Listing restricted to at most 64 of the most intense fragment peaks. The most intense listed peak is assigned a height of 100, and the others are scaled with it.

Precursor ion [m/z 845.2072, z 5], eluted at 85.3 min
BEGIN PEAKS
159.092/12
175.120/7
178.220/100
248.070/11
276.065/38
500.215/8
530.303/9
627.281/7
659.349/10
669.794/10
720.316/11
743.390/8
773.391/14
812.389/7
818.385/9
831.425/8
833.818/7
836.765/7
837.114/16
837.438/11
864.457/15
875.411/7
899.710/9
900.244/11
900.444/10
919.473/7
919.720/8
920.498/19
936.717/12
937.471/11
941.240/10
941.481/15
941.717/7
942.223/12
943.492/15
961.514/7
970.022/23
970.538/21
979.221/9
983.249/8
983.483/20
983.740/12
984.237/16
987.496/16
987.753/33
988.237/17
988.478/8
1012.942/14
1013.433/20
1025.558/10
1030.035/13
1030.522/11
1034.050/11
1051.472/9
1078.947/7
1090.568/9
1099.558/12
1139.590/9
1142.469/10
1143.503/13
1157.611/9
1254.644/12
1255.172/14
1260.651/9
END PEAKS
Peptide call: DC[Carbamidomethyl]WSTC[Carbamidomethyl]TLSHDIHTPVNMQVLK[GG]SHGLFGLNENQLR (0.90)
PTMs: carbamidomethylation on C2, carbamidomethylation on C6 and a diglycine remnant of ubiquitin on K22
Chemical formula: C180H281N55O57S3
Theoretical neutral mass: 4220.9943 Da
Explained intensity: 30%
Bond coverage: 13 of 34
Source protein: Zinc finger CCCH-type antiviral protein 1-like (ZC3HAV1L, Q96H79)
Neutral mass: 4221.000 Da
Order taken from the database: D1-C2, W3-T14, P15-N17, L21-H24, G25-L26, G28-L29, N32-L34
Peak identities: 159.092 [immonium W], 175.120 [y1], 248.070 [a2], 276.065 [b2], 530.303 [y4], 659.349 [y5], 773.391 [y6], 836.765 [y21^3], 920.498 [y15^2], 943.492 [y8], 961.514 [y16-NH3^2], 970.022 [y16^2], 1012.942 [b17^2], 1025.558 [y17-NH3^2], 1034.050 [y17^2], 1090.568 [y9], 1099.558 [y18^2], 1142.469 [b19^2], 1254.644 [y21^2], 1260.651 [y11]

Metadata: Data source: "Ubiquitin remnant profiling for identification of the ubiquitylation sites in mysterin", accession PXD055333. The sample analysed here came from Homo sapiens. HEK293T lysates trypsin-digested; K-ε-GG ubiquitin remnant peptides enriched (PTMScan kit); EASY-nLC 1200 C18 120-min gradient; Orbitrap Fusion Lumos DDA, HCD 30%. Proteolysis was carried out with trypsin. Which instrument and fragmentation? Orbitrap Fusion Lumos and HCD.